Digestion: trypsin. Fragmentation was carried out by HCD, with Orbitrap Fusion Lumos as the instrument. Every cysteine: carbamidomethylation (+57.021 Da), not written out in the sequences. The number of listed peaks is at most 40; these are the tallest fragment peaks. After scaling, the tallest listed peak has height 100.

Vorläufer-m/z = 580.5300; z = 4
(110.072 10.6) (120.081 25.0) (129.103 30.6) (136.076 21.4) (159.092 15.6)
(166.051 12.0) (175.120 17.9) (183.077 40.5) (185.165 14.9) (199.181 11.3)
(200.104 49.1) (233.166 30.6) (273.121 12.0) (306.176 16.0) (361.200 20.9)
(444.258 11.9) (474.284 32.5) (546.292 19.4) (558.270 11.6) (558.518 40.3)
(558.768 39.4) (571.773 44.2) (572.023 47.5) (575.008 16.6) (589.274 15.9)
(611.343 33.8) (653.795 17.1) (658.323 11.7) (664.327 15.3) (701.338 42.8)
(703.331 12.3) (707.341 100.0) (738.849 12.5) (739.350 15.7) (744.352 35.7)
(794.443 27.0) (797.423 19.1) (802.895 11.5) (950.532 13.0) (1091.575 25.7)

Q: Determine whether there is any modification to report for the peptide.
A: Negative.

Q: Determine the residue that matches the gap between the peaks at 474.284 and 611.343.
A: For a gap of 137.059, the match is histidine (H), with residue mass 137.059.

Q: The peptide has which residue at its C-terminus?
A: R (arginine).

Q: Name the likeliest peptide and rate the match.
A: AQEEEKKAVECGYWHLWR [99%]

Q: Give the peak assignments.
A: y16+++ 707.341; b2 200.104; b2-NH3 183.077; y4 611.343; y3 474.284; Y immonium 136.076; y2 361.200; y5 797.423; y1 175.120; y9++ 653.795; y4++ 306.176; y8++ 589.274; y11++ 13C 739.350; W immonium 159.092; y15+++ 664.327; y11++ 738.849; y10++ 703.331; y12++ 802.895; H immonium 110.072